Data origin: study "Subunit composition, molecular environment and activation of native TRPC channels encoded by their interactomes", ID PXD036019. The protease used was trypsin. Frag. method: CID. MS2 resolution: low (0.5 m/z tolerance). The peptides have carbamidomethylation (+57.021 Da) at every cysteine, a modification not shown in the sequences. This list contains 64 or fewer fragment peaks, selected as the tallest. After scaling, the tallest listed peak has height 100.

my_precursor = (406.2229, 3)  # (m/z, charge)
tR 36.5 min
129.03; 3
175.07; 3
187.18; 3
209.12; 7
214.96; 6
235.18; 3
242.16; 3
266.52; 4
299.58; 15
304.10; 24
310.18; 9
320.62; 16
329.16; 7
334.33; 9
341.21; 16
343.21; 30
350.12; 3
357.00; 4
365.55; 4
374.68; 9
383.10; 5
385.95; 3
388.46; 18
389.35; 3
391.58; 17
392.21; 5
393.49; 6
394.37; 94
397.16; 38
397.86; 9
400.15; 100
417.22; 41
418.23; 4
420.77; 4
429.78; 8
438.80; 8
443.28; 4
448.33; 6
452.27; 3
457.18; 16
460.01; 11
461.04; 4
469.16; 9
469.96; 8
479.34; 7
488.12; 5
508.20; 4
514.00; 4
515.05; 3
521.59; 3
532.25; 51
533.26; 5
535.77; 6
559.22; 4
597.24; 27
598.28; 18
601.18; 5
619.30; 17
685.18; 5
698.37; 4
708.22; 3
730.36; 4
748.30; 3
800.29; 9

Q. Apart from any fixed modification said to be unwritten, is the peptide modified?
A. No reportable modification.

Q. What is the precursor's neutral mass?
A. 1215.647 Da, the result of (m/z minus 1.00728) times 3.

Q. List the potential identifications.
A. KIVQESDLER
Match confidence: 99%

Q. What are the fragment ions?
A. 175.07: y1, 304.10: y2, 417.22: y3, 532.25: y4, 619.30: y5, 310.18: y5++, 748.30: y6, 374.68: y6++, 438.80: y7++, 242.16: b2, 341.21: b3, 469.16: b4, 299.58: b5++, 343.21: b6++, 800.29: b7, 457.18: b8++, 429.78: y7-H2O++, 452.27: b4-NH3, 334.33: b6-H2O++, 391.58: b7-H2O++, 418.23: y3 isotope, 533.26: y4 isotope

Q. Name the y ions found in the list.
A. y1, y2, y3, y4, y5, y6 and y7.

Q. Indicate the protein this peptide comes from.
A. Alpha-1,3/1,6-mannosyltransferase ALG2 (Alg2, A6KJG8, Rattus norvegicus), residues 286 to 295.

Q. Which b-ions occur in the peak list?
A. b2, b3, b4, b5, b6, b7 and b8.

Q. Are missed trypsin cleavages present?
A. 1 skipped, after K1.